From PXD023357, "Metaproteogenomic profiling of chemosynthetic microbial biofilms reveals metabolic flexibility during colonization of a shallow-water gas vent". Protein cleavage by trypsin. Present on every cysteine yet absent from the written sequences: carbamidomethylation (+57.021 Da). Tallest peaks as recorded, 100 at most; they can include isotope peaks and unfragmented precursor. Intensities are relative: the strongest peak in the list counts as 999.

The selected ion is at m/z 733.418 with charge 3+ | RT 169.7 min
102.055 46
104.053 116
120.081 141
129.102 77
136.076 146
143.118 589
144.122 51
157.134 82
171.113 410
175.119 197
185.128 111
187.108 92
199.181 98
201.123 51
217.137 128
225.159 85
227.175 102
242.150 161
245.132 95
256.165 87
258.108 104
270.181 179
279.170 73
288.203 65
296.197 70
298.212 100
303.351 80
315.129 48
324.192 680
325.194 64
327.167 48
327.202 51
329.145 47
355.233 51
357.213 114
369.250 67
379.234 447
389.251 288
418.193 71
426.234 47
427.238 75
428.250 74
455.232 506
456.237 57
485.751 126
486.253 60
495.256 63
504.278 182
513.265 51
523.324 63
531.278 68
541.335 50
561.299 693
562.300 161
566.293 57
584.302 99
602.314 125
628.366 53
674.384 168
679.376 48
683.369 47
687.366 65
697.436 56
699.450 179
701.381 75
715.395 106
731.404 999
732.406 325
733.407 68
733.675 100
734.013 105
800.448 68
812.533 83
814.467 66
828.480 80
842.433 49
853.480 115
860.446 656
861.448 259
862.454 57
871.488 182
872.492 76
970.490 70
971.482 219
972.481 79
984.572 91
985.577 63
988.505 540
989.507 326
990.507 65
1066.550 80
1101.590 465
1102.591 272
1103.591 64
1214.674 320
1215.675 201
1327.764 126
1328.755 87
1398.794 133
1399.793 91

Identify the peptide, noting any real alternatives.
1. GIVASTAALSILLQEGIGDTIR	99%

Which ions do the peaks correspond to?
[(731.40, "y7"), (561.30, "y5"), (860.45, "y8"), (143.12, "a2"), (988.51, "y9"), (1101.59, "y10"), (171.11, "b2"), (989.51, "y9 isotope"), (732.41, "y7 isotope"), (1214.67, "y11"), (389.25, "y3"), (1102.59, "y10 isotope"), (861.45, "y8 isotope"), (971.48, "y9-NH3"), (1215.68, "y11 isotope"), (175.12, "y1"), (871.49, "b10"), (504.28, "y4"), (270.18, "b3"), (674.38, "y6"), (242.15, "internal LQ"), (562.30, "y5 isotope"), (485.75, "y9-H2O^2+"), (1327.76, "y12"), (853.48, "b10-H2O"), (357.21, "internal TAAL"), (185.13, "internal AL"), (258.11, "internal QE"), (227.18, "internal IL"), (199.18, "internal IL-CO"), (984.57, "b11"), (256.17, "internal AAL"), (157.13, "internal AL-CO"), (972.48, "y9-NH3 isotope"), (872.49, "b10 isotope"), (428.25, "b5"), (970.49, "y9-H2O"), (733.41, "y7 2nd isotope"), (288.20, "y2"), (990.51, "y9 2nd isotope"), (1103.59, "y10 2nd isotope"), (985.58, "b11 isotope"), (486.25, "y9-H2O^2+ isotope"), (862.45, "y8 2nd isotope"), (355.23, "internal LLQ"), (201.12, "internal LS"), (144.12, "a2 isotope"), (842.43, "y8-H2O"), (315.13, "internal QEG"), (102.06, "imm. E")]

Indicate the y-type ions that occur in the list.
y1, y2, y3, y4, y5, y6, y7, y8, y9, y10, y11 and y12.

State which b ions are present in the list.
b2, b3, b5, b10 and b11.

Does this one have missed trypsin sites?
None present.